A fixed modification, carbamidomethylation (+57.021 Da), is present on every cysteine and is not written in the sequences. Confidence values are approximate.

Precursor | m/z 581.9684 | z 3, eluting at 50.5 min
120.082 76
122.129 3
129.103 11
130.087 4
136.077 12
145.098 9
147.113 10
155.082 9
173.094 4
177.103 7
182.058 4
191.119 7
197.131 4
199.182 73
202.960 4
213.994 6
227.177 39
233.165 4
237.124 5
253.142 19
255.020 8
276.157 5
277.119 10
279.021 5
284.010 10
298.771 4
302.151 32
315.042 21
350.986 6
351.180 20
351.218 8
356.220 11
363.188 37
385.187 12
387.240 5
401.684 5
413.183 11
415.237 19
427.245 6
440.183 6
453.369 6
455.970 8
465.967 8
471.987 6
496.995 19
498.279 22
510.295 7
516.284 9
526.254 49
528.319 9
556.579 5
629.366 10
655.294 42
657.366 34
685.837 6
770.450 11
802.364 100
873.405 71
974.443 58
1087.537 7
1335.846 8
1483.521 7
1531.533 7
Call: LIEPGFLTAFEYSEK [almost certain]
Formula: C83H122N16O25 | Calculated monoisotopic mass: 1742.8767 Da | Mass error: +3.8 ppm | Matched intensity: 72% | Bond coverage: 12 of 14 | Protein match: Meiotic recombination protein DMC1/LIM15 homolog (DMC1, Q14565)
Ions assigned:
120.082  imm F
129.103  y1-H2O+
130.087  y1-NH3+
136.077  imm Y
147.113  y1+
155.082  int PG
173.094  y3-H2O++
199.182  a2+
227.177  b2+
276.157  y2+
277.119  int FE
302.151  int PGF
356.220  b3+
363.188  y3+
401.684  y6++
415.237  int PGFL
440.183  int FEY
510.295  b5+
516.284  int PGFLT
526.254  y4+
629.366  a6+
655.294  y5+
657.366  b6+
685.837  y12-H2O++
770.450  b7+
802.364  y6+
873.405  y7+
974.443  y8+
1087.537  y9+

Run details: Organism: Homo sapiens. Protein digestion was performed with trypsin. Spectra were acquired by HCD fragmentation.